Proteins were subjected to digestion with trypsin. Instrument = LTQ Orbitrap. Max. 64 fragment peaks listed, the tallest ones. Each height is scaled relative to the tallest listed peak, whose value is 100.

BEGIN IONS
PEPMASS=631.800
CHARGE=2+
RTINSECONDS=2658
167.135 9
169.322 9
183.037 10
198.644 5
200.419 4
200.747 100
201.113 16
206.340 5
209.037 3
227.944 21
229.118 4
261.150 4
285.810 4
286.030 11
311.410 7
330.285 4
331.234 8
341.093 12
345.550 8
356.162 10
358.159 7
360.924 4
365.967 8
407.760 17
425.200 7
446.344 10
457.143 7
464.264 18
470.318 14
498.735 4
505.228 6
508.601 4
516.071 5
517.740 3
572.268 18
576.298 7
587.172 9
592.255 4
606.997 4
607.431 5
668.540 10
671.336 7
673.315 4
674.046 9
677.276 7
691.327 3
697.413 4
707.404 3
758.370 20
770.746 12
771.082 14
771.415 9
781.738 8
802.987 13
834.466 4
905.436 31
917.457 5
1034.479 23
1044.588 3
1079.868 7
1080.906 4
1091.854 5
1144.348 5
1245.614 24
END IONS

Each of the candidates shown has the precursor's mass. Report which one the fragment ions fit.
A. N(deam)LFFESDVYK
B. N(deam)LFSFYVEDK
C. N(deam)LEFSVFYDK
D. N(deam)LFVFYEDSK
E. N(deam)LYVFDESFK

C, N(deam)LEFSVFYDK. b and y ion matches: 3 for A, 3 for B, 12 for C, 3 for D and 3 for E.

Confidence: secure, 98%
Peak assignments: 425.200 (y(3)) | 572.268 (y(4)) | 671.336 (y(5)) | 758.370 (y(6)) | 905.436 (y(7)) | 1034.479 (y(8)) | 517.740 (y(8)++) | 229.118 (b(2)) | 358.159 (b(3)) | 505.228 (b(4)) | 592.255 (b(5)) | 691.327 (b(6)) | 673.315 (b(6)-H2O)